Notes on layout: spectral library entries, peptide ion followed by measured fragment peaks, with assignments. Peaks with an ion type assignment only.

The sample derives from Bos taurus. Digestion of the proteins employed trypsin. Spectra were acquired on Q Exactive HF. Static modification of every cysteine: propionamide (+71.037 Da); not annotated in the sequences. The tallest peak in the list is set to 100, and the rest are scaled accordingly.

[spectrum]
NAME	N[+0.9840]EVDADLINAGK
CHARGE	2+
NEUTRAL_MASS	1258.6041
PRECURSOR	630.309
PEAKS
(88.039,4) a1+
(102.055,8) imm(E)
(129.065,3) internal AG
(129.102,10) y1-H2O+
(130.086,4) y1-NH3+
(147.112,6) y1+
(186.121,2) y2-H2O+
(187.107,7) y2-NH3+
(201.124,7) internal EV-CO
(204.134,10) y2+
(215.102,11) internal VD
(217.082,49) a2+
(228.049,6) b2-NH3+
(229.118,3) internal EV
(245.076,100) b2+
(275.170,12) y3+
(286.138,9) internal VDA
(300.155,6) internal ADL
(302.097,6) internal DAD
(316.150,3) a3+
(326.133,3) b3-H2O+
(344.145,5) b3+
(372.188,3) y4-NH3+
(389.213,32) y4+
(415.181,7) internal EVDA
(459.170,4) b4+
(502.297,11) y5+
(615.382,11) y6+
(730.410,17) y7+
(801.445,26) y8+
(916.470,40) y9+
(1015.542,19) y10+
Probability correct: 95%

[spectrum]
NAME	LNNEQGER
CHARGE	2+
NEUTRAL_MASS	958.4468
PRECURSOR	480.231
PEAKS
(84.045,6) imm(E-H2O)
(86.097,100) imm(L/I)
(87.056,4) imm(N)
(101.071,15) imm(Q)
(158.092,3) y1-NH3+
(175.119,18) y1+
(200.139,4) a2+
(211.107,8) b2-NH3+
(228.134,18) b2+
(229.093,3) internal NN
(244.092,3) internal NE
(325.148,2) b3-NH3+
(361.183,19) y3+
(454.198,3) b4-NH3+
(471.228,7) y4-H2O+
(472.216,6) y4-NH3+
(489.240,15) y4+
(600.272,2) y5-H2O+
(618.280,9) y5+
(715.301,3) y6-NH3+
(732.326,19) y6+
(829.342,2) y7-NH3+
(846.369,7) y7+
Probability correct: 99%

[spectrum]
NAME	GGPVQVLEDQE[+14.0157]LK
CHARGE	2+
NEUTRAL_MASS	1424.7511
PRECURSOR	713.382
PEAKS
(101.071,10) imm(Q)
(129.102,21) y1-H2O+
(130.086,14) y1-NH3+
(147.113,26) y1+
(169.133,88) internal PV-CO
(197.128,15) internal PV
(212.102,82) b3+
(260.197,12) y2+
(283.176,87) a4+
(311.170,45) b4+
(325.187,30) internal PVQ
(403.248,8) y3+
(422.200,13) b5-NH3+
(439.226,14) b5+
(514.285,12) y4-NH3+
(521.276,10) b6-NH3+
(531.312,18) y4+
(538.294,12) b6+
(549.286,10) y9-H2O++
(646.342,26) y5+
(651.380,8) b7+
(656.362,12) y11++
(775.381,40) y6+
(888.463,100) y7+
(987.532,70) y8+
(1097.579,13) y9-H2O+
(1098.567,38) y9-NH3+
(1115.589,50) y9+
(1214.654,10) y10+
Probability correct: 90%

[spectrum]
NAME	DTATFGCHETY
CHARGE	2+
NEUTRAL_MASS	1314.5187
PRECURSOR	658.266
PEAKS
(110.071,37) imm(H)
(120.081,19) imm(F)
(136.075,61) imm(Y)
(173.092,21) internal TA
(182.081,29) y1+
(189.087,49) a2+
(199.071,100) b2-H2O+
(217.082,40) b2+
(270.109,71) b3-H2O+
(288.120,17) b3+
(371.157,28) b4-H2O+
(549.228,26) y4+
(780.297,31) y6+
(927.363,44) y7+
(1028.409,25) y8+
Probability correct: 99%

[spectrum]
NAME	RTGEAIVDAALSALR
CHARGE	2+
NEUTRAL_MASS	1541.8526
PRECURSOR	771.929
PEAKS
(175.119,15) y1+
(315.171,15) b3+
(444.211,100) b4+
(446.274,14) y4+
(515.250,95) b5+
(559.355,23) y5+
(628.332,30) b6+
(701.427,25) y7+
(816.451,60) y8+
(915.529,95) y9+
(1028.591,15) y10+
Probability correct: 99%

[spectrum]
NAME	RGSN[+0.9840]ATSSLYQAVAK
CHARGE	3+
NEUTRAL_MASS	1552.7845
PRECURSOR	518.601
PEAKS
(129.102,24) y1-H2O+
(130.086,12) y1-NH3+
(136.075,57) imm(Y)
(147.112,24) y1+
(201.124,7) y2-NH3+
(218.149,27) y2+
(292.129,21) internal YQ
(294.640,11) b6++
(317.217,16) y3+
(329.150,12) b7-H2O++
(340.189,6) y6++
(363.166,28) internal YQA
(372.666,6) b8-H2O++
(388.256,29) y4+
(416.188,70) b4+
(487.225,75) b5+
(499.287,16) y5-NH3+
(516.315,25) y5+
(570.259,16) b6-H2O+
(588.270,21) b6+
(657.291,20) b7-H2O+
(675.308,12) b7+
(679.375,100) y6+
(734.343,7) a8+
(744.322,43) b8-H2O+
(762.337,37) b8+
(792.464,19) y7+
(847.425,7) a9+
(875.423,21) b9+
(879.492,18) y8+
(966.529,10) y9+
Probability correct: 98%